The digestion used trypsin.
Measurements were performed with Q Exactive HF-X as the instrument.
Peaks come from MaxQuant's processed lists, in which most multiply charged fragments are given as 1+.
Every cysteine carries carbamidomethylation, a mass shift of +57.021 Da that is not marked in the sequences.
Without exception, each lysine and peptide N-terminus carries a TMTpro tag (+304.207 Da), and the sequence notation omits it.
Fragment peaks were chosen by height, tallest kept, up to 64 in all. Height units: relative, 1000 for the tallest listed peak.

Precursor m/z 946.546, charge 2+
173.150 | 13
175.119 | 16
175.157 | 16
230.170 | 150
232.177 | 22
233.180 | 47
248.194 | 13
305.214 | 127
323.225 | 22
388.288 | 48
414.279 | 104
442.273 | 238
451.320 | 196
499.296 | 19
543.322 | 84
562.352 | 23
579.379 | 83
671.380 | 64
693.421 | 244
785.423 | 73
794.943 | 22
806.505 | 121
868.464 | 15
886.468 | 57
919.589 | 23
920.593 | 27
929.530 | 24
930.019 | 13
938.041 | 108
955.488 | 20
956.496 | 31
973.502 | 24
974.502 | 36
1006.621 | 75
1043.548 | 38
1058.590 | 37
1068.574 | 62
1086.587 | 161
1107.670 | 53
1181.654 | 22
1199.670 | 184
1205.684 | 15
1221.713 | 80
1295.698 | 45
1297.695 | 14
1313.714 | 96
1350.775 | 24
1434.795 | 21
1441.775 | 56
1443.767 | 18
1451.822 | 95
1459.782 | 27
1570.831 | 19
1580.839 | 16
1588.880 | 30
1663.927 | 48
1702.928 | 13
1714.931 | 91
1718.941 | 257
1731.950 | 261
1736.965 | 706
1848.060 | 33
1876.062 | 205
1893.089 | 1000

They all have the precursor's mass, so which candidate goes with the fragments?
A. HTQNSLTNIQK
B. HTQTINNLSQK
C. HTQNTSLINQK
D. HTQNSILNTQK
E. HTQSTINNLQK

The peptide is HTQNTSLINQK (C).

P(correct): 99%
Peak assignments:
- 693.421: y3
- 442.273: b1
- 451.320: y1
- 1199.670: b8
- 1086.587: b7
- 305.214: whole tag
- 806.505: y4
- 938.041: p-NH3^2+
- 414.279: a1
- 1313.714: b9
- 543.322: b2
- 579.379: y2
- 1221.713: y8
- 1006.621: y6
- 785.423: b4
- 671.380: b3
- 1068.574: b7-H2O
- 886.468: b5
- 1441.775: b10
- 1107.670: y7
- 1295.698: b9-H2O
- 1058.590: a7
- 973.502: b6
- 562.352: y2-NH3
- 919.589: y5
- 1181.654: b8-H2O
- 955.488: b6-H2O
- 868.464: b5-H2O